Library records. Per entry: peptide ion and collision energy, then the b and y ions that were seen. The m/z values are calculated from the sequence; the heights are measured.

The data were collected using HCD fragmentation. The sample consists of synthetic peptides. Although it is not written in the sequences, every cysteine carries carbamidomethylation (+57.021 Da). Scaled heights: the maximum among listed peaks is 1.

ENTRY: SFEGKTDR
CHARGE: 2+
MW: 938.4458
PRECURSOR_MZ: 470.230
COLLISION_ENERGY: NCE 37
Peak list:
175.119;0.68(y1+) 235.108;0.37(b2+) 353.180;0.06(y6++)
391.194;0.31(y3+) 426.714;0.09(y7++) 519.289;0.09(y4+)
576.310;0.99(y5+) 705.353;1.00(y6+)

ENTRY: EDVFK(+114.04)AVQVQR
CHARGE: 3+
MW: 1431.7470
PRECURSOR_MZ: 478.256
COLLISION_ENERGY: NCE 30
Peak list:
175.119;0.12(y1+) 201.627;0.01(y3++) 245.077;0.16(b2+)
265.656;0.02(y4++) 303.178;0.16(y2+) 315.190;0.05(y5++)
344.145;0.05(b3+) 402.246;0.38(y3+) 471.778;0.09(y7++)
491.214;0.02(b4+) 530.305;1.00(y4+) 545.312;0.12(y8++)
594.846;0.01(y9++) 629.373;0.29(y5+) 700.410;0.33(y6+)
733.352;0.01(b5+) 804.389;0.04(b6+) 903.457;0.02(b7+)
942.548;0.04(y7+)

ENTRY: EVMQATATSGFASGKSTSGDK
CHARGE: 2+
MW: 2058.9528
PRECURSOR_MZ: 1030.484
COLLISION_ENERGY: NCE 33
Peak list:
147.113;0.09(y1+) 229.118;0.68(b2+) 319.161;0.16(y3+)
360.159;0.17(b3+) 406.193;0.29(y4+) 488.217;0.30(b4+)
507.241;0.22(y5+) 559.254;0.40(b5+) 594.273;0.52(y6+)
660.302;0.09(b6+) 665.318;0.17(y14++) 722.368;0.11(y7+)
731.339;0.06(b7+) 751.360;0.08(y16++) 779.389;0.39(y8+)
786.879;0.27(y17++) 850.908;0.17(y18++) 866.421;0.63(y9+)
916.428;0.47(y19++) 937.458;0.65(y10+) 965.962;0.06(y20++)
1084.527;0.19(y11+) 1141.548;0.83(y12+) 1228.580;0.91(y13+)
1329.628;1.00(y14+) 1400.665;0.61(y15+) 1501.713;0.59(y16+)
1572.750;0.27(y17+)

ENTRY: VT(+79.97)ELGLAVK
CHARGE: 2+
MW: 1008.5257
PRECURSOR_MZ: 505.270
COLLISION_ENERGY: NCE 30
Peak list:
147.113;0.46(y1+) 244.166;0.03(y5++) 246.181;0.24(y2+)
281.090;0.13(b2+) 317.218;0.35(y3+) 410.132;0.06(b3+)
430.302;0.11(y4+) 487.324;1.00(y5+) 600.408;0.94(y6+)
729.451;0.95(y7+) 910.465;0.23(y8+)

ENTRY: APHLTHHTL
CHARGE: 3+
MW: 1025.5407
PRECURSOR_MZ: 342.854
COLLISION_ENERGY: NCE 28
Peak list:
132.102;0.28(y1+) 169.097;0.24(b2+) 233.150;0.49(y2+)
254.137;0.05(y4++) 304.661;0.06(y5++) 306.156;0.15(b3+)
361.203;0.11(y6++) 370.208;0.55(y3+) 397.706;0.11(b7++)
429.733;1.00(y7++) 448.230;0.04(b8++) 478.259;0.55(y8++)
507.267;0.26(y4+) 520.288;0.02(b5+) 608.315;0.41(y5+)
657.347;0.13(b6+) 721.399;0.52(y6+) 858.458;0.20(y7+)

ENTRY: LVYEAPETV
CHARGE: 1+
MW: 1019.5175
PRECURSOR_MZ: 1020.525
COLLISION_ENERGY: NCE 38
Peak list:
118.086;0.17(y1+) 213.160;1.00(b2+) 219.134;0.60(y2+)
348.177;0.07(y3+) 376.223;0.35(b3+) 445.229;0.58(y4+)
505.266;0.14(b4+) 516.266;0.08(y5+)

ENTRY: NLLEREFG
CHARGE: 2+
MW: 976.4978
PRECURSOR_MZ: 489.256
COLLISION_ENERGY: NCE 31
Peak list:
223.108;0.03(y2+) 228.134;0.14(b2+) 341.218;0.05(b3+)
508.251;0.09(y4+) 637.294;0.40(y5+) 750.378;1.00(y6+)
755.405;0.03(b6+) 863.462;0.05(y7+)

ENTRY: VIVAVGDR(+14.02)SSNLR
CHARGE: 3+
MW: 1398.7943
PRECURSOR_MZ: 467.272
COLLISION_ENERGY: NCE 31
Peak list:
175.119;0.02(y1+) 213.160;0.10(b2+) 312.228;0.01(b3+)
373.717;0.07(y6++) 459.741;0.04(y8++) 509.275;0.09(y9++)
544.794;0.31(y10++) 576.310;0.02(y5+) 594.328;1.00(y11++)
650.870;0.11(y12++)

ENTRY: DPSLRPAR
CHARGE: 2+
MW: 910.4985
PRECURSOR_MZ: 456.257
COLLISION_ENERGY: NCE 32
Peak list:
175.119;0.03(y1+) 343.209;0.02(y3+) 350.217;0.01(y6++)
398.743;1.00(y7++)

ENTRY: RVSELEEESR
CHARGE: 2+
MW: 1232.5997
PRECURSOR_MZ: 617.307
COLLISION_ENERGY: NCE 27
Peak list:
175.119;0.13(y1+) 262.151;1.00(y2+) 391.194;0.13(y3+)
472.251;0.13(b4+) 520.236;0.13(y4+) 530.251;0.04(b9++)
539.257;0.04(y9++) 714.378;0.17(b6+) 762.363;0.12(y6+)
843.421;0.22(b7+) 972.463;0.78(b8+) 978.437;0.07(y8+)
1059.495;0.08(b9+) 1077.506;0.16(y9+)